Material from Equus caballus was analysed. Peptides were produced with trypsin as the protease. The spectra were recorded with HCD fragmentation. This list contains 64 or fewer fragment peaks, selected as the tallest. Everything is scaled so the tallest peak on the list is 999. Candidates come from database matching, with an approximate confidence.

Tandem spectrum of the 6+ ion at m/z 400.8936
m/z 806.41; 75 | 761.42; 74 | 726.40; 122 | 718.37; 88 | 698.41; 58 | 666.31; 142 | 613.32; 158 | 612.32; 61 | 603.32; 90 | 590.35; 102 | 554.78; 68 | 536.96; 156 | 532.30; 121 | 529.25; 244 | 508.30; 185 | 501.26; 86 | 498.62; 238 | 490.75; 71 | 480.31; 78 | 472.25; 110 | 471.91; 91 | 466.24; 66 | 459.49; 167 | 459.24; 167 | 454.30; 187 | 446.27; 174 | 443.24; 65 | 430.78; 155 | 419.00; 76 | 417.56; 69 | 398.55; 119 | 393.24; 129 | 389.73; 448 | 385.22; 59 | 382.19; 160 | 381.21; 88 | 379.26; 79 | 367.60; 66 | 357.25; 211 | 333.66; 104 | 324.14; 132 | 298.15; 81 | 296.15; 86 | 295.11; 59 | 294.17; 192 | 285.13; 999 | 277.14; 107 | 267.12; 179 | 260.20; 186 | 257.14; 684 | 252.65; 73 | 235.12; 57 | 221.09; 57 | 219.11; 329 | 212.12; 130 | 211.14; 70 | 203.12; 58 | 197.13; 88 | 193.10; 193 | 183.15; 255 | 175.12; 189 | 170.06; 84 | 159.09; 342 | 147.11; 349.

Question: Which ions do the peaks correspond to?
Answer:
147.11	y1
159.09	Imm-W
183.15	int(LP-CO)
193.10	int(GY-CO)
211.14	int(LP)
221.09	int(GY)
257.14	a2
260.20	y2
285.13	b2
294.17	int(HR)
296.15	int(HW-CO)
324.14	int(HW)
333.66	b5(2+)
357.25	y3
382.19	b3
393.24	int(VHR)
430.78	y7(2+)
443.24	int(WKQ)
454.30	y4
480.31	y8(2+)
490.75	b7(2+)
501.26	a4
529.25	b4
554.78	b8(2+)
590.35	y10(2+)
666.31	b5

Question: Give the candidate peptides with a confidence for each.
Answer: HFPFHWKQIGYVHRLPPLK [secure]

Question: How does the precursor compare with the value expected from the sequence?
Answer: Error +0.5 ppm vs. calculated m/z 400.8934.